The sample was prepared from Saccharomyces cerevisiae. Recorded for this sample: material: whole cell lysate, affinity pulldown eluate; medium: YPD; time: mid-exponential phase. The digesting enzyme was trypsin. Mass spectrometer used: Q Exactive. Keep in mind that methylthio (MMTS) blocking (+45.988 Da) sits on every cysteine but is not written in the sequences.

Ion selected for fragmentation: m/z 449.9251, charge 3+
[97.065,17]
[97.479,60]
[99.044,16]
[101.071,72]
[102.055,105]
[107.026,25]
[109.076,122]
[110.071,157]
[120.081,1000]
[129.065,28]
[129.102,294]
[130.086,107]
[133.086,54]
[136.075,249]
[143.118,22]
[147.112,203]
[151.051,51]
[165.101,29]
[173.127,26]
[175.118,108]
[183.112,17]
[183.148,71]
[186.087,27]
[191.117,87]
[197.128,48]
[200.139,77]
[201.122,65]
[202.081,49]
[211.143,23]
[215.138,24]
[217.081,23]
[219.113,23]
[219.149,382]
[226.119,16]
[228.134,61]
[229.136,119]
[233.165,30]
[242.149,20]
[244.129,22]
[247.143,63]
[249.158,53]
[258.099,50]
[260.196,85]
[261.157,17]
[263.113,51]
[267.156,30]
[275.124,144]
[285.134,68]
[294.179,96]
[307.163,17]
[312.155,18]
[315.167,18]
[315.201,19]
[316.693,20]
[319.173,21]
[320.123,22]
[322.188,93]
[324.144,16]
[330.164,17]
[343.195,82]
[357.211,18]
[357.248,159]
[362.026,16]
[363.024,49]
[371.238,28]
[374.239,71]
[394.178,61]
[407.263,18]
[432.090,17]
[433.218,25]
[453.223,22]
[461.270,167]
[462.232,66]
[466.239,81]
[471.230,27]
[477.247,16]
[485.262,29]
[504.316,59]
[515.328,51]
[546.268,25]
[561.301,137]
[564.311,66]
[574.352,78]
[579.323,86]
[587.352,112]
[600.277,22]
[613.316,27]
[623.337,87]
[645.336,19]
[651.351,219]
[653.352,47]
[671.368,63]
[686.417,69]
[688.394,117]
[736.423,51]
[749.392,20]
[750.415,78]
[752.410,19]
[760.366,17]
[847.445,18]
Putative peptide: AFKDVVNLSNLK
Confidence in the match: 0.99
Modifications: none | Elemental formula: C61H102N16O18 | Share of listed intensity explained: 36% | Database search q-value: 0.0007 | Protein: Non-SCF-type F-box protein ROY1 (ROY1, Q04847) | Taxon: Saccharomyces cerevisiae | Measured neutral mass: 1346.753 Da
Fragment ions:
mz,ion
147.112,y1
260.196,y2
374.239,y3
461.270,y4
574.352,y5
688.394,y6
219.113,b2
462.232,b4
561.301,b5
129.102,y1-H2O
130.086,y1-NH3
357.211,y3-NH3
671.368,y6-NH3
165.101,b3-H2O^2
191.117,a2
315.167,int NLS
343.195,int KDV
120.081,Imm-F
Probably mixed in: FVM(+15.99)FPIK/2 at m/z 449.25, with b2 247.143, y3 357.248, b3 394.178, y4 504.316, y5 651.351, y6 750.415